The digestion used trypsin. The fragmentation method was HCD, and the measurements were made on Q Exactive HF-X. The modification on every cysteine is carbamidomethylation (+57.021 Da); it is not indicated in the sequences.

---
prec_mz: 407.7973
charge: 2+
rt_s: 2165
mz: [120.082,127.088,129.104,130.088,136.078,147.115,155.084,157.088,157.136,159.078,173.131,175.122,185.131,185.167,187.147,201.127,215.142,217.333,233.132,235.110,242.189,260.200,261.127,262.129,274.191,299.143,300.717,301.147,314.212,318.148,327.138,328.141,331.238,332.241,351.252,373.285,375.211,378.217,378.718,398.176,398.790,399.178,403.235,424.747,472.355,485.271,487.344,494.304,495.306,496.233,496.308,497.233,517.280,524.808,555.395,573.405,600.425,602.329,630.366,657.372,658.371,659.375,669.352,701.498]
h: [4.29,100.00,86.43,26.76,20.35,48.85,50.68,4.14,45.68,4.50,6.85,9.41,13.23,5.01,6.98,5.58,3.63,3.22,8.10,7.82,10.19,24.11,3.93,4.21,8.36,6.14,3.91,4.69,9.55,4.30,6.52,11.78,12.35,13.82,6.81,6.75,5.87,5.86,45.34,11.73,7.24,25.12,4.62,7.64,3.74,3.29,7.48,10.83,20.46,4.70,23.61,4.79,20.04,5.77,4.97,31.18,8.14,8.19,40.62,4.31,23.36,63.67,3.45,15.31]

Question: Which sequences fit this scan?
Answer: LKTVLLK (0.98)

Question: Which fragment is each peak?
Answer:
129.104 y1-H2O
147.115 y1
573.405 y5
130.088 y1-NH3
260.200 y2
701.498 y6
242.189 b2
398.790 prec-H2O++
351.252 y6++
373.285 y3
555.395 b5
472.355 y4
Probably mixed in: GPYYAIK [z=2] - b2 155.084, b3 318.148, y3 331.238, y4 494.304, y5 657.372